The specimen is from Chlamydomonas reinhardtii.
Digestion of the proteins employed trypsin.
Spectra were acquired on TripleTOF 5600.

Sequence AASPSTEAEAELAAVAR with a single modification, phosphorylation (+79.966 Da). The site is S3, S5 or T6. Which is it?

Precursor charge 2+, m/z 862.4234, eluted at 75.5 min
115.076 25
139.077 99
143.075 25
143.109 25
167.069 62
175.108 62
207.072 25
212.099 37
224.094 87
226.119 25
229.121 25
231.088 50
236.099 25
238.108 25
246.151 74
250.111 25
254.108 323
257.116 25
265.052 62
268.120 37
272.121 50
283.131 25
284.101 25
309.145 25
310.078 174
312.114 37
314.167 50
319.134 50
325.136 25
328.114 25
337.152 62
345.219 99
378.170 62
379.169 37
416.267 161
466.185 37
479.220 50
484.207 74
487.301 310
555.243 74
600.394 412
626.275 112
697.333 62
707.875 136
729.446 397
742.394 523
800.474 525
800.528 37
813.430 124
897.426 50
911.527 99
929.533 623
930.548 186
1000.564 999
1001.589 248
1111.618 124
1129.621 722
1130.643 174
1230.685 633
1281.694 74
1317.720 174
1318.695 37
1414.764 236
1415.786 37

It is on S3, making the peptide AAS[+79.9663]PSTEAEAELAAVAR. The fragment evidence, b3 at 310.078 and y14 2+ at 707.875, agrees with S3 but not with S5. On the basis of b3 at 310.078 and y14 2+ at 707.875, the site that fits is S3, not T6.

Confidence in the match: fairly confident, 85%
Interpreted peaks:
mz,ion
1000.56,y10
1129.62,y11
929.53,y9
800.47,y8
742.39,y15-H3PO4 2+
600.39,y6
729.45,y7
487.30,y5
310.08,b3
416.27,y4
707.88,y14 2+
813.43,precursor-H3PO4 2+
626.28,b7-H3PO4
345.22,y3
697.33,b8-H3PO4
212.10,b3-H3PO4